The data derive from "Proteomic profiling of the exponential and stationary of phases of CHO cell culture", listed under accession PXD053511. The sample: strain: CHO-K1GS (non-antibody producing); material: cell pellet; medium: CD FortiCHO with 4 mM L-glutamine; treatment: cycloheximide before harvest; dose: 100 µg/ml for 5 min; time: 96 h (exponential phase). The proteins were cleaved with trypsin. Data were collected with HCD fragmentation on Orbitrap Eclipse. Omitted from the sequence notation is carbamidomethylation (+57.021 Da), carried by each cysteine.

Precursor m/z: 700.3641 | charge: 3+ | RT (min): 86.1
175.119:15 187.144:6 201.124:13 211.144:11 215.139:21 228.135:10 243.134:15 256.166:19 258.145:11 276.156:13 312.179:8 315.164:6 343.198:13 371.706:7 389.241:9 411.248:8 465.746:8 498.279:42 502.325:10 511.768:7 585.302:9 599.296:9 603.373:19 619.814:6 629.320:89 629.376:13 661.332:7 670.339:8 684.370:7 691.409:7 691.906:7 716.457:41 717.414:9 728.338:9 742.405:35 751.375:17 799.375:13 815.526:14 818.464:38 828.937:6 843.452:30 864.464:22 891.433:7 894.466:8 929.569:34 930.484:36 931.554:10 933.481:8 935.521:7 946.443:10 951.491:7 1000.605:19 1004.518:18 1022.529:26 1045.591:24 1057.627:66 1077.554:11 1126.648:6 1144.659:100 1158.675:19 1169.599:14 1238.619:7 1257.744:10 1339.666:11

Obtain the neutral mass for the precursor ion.
M = (m/z − 1.00728) × 3 = 2098.070 Da.

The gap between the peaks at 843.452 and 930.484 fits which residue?
The difference is 87.032, which corresponds to serine (S), residue mass 87.032.

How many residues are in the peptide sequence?
19 amino acid residues.

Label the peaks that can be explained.
175.12 = y1, 187.14 = TI-CO internal, 201.12 = a2, 215.14 = TI internal, 312.18 = y2, 315.16 = y5^2, 371.71 = y6^2, 411.25 = y3, 465.75 = y8^2, 498.28 = y4, 511.77 = b10^2, 585.30 = b11^2, 619.81 = b12-H2O^2, 629.32 = y5, 670.34 = b13-H2O^2, 742.41 = y6, 751.38 = b7, 843.45 = y7, 864.46 = b8, 930.48 = y8, 933.48 = b9-H2O, 951.49 = b9, 1004.52 = b10-H2O, 1022.53 = b10, 1077.55 = y9, 1169.60 = b11, 1238.62 = b12-H2O, 1339.67 = b13-H2O

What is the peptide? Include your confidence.
LDNTHGIISAFSTIMSVHR (99%)
Probably mixed in: AALSGANVLTLIEK, 2+, precursor 700.41. Ions: 256.17 = b3, 276.16 = y2, 343.20 = b4, 389.24 = y3, 502.33 = y4, 603.37 = y5, 684.37 = b8, 716.46 = y6, 815.53 = y7, 929.57 = y8, 1000.61 = y9, 1057.63 = y10, 1144.66 = y11, 1257.74 = y12